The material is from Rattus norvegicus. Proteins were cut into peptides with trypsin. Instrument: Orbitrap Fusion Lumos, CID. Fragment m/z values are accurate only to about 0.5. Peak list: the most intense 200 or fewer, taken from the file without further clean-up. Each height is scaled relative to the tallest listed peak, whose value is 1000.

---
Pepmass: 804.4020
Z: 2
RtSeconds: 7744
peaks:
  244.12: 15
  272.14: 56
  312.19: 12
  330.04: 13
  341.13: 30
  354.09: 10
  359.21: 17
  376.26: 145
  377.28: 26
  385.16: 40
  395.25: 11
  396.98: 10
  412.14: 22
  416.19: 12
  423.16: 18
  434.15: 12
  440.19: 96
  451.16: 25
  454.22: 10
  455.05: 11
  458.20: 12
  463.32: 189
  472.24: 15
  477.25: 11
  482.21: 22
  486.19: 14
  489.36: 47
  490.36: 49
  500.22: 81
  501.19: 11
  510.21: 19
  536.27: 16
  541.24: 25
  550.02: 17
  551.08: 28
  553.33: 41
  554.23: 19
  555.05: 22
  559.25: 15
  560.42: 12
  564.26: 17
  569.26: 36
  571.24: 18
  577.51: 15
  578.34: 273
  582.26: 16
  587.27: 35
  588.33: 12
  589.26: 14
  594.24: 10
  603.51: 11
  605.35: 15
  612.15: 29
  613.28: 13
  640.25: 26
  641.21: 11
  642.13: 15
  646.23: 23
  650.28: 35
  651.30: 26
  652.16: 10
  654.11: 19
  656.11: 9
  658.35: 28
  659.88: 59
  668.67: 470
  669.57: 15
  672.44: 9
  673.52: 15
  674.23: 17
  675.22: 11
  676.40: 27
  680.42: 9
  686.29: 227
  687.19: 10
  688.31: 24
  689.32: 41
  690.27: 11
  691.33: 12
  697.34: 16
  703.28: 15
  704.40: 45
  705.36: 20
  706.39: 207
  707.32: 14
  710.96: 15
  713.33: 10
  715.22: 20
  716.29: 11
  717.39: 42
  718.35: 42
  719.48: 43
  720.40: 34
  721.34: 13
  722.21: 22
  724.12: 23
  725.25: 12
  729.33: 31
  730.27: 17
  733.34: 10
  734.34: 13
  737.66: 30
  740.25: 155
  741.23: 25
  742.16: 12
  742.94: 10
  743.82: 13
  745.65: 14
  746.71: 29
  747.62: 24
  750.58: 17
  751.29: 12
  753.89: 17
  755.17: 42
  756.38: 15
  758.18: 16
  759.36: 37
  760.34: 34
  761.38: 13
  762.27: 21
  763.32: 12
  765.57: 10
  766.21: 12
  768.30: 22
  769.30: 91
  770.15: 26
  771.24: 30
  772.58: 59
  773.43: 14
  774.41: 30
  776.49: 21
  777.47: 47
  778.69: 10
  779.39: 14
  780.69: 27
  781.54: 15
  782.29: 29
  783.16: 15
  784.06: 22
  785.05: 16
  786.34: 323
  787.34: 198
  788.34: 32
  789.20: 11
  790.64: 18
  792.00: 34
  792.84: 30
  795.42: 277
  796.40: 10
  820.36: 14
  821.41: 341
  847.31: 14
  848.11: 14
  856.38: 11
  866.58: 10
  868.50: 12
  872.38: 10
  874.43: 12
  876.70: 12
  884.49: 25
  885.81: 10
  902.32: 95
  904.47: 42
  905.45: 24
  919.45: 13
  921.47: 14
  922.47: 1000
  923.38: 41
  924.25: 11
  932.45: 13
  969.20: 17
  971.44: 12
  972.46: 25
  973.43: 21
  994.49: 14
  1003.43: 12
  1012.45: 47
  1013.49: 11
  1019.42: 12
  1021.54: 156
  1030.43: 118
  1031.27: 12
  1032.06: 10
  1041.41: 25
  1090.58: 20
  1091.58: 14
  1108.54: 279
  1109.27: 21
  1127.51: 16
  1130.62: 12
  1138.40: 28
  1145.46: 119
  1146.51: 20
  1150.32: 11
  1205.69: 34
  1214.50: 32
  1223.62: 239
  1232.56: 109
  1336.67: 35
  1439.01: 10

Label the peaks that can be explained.
272.14 b3; 376.26 y1; 377.28 y1 isotope; 385.16 b4; 463.32 y2; 482.21 b5-H2O; 500.22 b5; 501.19 b5 isotope; 569.26 b6-H2O; 578.34 y3; 587.27 b6; 588.33 b6 isotope; 658.35 a7; 668.67 y10++; 686.29 b7; 687.19 b7 isotope; 689.32 y4-NH3; 690.27 y4-NH3 isotope; 706.39 y4; 707.32 y4 isotope; 759.36 a8; 769.30 b8-H2O; 770.15 b8-H2O isotope; 795.42 parent-H2O++; 821.41 y5; 884.49 b9-H2O; 902.32 b9; 904.47 y6-H2O; 922.47 y6; 923.38 y6 isotope; 1012.45 b10-H2O; 1013.49 b10-H2O isotope; 1021.54 y7; 1030.43 b10; 1031.27 b10 isotope; 1108.54 y8; 1145.46 b11; 1146.51 b11 isotope; 1214.50 b12-H2O; 1223.62 y9; 1232.56 b12; 1336.67 y10

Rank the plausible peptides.
DGVLDSVTDQDSK[TMT6plex]
P(correct): 99%

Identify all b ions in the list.
b3, b4, b5, b6, b7, b9, b10, b11 and b12.